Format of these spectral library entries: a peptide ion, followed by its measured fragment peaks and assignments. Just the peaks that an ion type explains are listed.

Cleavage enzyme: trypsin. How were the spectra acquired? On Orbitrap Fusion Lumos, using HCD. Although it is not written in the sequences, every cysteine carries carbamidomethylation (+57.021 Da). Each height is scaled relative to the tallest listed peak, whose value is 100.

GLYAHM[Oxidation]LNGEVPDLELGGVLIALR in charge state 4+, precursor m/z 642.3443
175.118	11	y1
213.086	32	int(PD)
243.133	10	int(LE)
288.202	9	y2
326.169	22	int(EVP)
359.238	31	y3
455.211	34	int(PDLE)
472.322	51	y4
551.751	6	b10(2+)
568.294	7	int(PDLEL)
585.405	75	y5
592.774	5	b11-NH3(2+)
601.284	6	b11(2+)
601.785	6	b11(2+) iso1
683.406	5	y13(2+)
684.473	9	y6
689.303	6	b6
741.494	36	y7
798.515	100	y8
802.384	10	b7
828.389	6	b15(2+)
911.598	32	y9
916.430	7	b8
973.448	6	b9
1038.493	8	b10-CH4SO
1040.639	7	y10
1085.468	6	b10-NH3
1102.491	36	b10
1137.560	9	b11-CH4SO
1184.541	7	b11-NH3
1201.560	48	b11
Chance of being right: 0.99